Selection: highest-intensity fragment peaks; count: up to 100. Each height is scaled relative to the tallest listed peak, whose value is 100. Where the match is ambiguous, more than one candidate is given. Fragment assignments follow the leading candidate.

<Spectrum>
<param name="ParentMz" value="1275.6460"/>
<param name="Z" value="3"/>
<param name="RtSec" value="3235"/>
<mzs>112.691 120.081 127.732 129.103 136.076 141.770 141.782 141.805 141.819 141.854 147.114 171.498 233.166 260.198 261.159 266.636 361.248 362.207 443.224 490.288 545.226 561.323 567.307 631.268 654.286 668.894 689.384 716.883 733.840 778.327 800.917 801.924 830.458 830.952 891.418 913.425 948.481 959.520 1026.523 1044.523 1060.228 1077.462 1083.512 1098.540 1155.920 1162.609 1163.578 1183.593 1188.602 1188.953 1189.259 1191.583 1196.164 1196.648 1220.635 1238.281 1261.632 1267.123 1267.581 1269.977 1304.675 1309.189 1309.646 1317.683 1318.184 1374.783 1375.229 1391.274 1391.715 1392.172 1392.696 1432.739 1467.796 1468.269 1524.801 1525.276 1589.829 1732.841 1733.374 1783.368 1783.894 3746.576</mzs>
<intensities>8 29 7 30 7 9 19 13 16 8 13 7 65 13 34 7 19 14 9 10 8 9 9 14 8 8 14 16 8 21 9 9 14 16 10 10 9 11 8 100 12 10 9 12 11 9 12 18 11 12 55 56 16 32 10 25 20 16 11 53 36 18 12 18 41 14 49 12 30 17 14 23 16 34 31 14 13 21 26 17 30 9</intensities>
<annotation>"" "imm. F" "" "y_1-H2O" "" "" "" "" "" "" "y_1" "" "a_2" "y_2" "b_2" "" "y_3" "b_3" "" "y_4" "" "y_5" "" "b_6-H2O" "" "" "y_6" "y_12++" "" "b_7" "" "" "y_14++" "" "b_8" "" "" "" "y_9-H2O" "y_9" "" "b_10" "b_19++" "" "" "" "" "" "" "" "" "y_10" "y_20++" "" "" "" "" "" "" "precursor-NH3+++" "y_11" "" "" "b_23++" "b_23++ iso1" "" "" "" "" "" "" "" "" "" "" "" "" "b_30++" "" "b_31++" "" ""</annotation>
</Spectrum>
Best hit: IFTGDDELADELDSRFLIDINKLFPEEQAETLK
Assignment confidence: toss-up
Close rivals: IFTGDDELADELDSRFLIDINKLFPEEQAETIK, toss-up
Neutral mass: 3823.916 Da

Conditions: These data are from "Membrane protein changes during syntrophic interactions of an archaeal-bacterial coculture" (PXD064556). Species in the dataset: Nitratidesulfovibrio vulgaris str. Hildenborough and Methanococcus maripaludis S2. Experimental condition: treatment: monoculture; material: whole cells; medium: CCMA medium, anaerobic, 37 °C; time: stationary phase. Digested with trypsin. Instrument = Orbitrap Exploris 480; fragmentation = HCD.